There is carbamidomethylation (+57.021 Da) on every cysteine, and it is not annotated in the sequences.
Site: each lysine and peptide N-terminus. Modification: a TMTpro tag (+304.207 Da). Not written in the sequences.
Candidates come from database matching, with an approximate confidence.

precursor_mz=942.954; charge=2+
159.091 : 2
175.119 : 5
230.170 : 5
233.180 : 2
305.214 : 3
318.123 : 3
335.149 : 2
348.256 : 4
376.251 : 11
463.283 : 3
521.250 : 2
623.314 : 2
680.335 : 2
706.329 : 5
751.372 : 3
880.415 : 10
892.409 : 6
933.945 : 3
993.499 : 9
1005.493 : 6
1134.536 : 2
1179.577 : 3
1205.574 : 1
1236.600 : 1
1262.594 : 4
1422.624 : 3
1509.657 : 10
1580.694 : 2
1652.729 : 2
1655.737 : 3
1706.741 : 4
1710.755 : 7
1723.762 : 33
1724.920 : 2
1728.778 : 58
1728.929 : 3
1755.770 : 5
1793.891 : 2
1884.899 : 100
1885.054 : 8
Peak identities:
- y1 +R, 175.119
- y2 +C, 335.149
- y4 +SV, 521.250
- y6 +GQ, 706.329
- y7 +W, 892.409
- y8 +I, 1005.493
- y9 +E, 1134.536
- y10 +A, 1205.574
- y11 +G, 1262.594
- y12 +C, 1422.624
- y13 +S, 1509.657
- b1 +A, 376.251
- b2 +S, 463.283
- b3 +C, 623.314
- b4 +G, 680.335
- b5 +A, 751.372
- b6 +E, 880.415
- b7 +I, 993.499
- b8 +W, 1179.577
- b9 +G, 1236.600
- y2-NH3, 318.123
- a1, 348.256
- precursor-H2O^2, 933.945
- precursor, 1884.899
- imm. W, 159.091
- intact tag, 305.214
Best match: ASCGAEIWGQSVCR (confident, 99%)
Chemical formula: C72[13C]7H126N22[15N]2O25S2
Bonds covered: 12 of 13
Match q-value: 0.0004
Protein: Xin actin-binding repeat-containing protein 1-like (LOC103065898, A0A9F5MTW9)
Location: 1847-1860
Taxon: Python bivittatus
Observed mass: 1883.893 Da
Order not shown by the fragments: S11-V12

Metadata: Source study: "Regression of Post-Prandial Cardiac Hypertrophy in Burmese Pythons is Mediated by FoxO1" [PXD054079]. Sample from Python bivittatus. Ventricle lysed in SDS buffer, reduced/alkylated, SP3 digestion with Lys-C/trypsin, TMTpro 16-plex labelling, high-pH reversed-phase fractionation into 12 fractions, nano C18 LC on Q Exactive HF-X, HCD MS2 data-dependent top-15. Recorded for this sample: material: heart ventricle tissue; mixed: pooled feeding timepoints (TMT multiplex). Digestion enzyme: trypsin. Instrument of acquisition: Q Exactive HF-X. Fragment m/z values are singly charged equivalents where a charge could be assigned, and as recorded otherwise.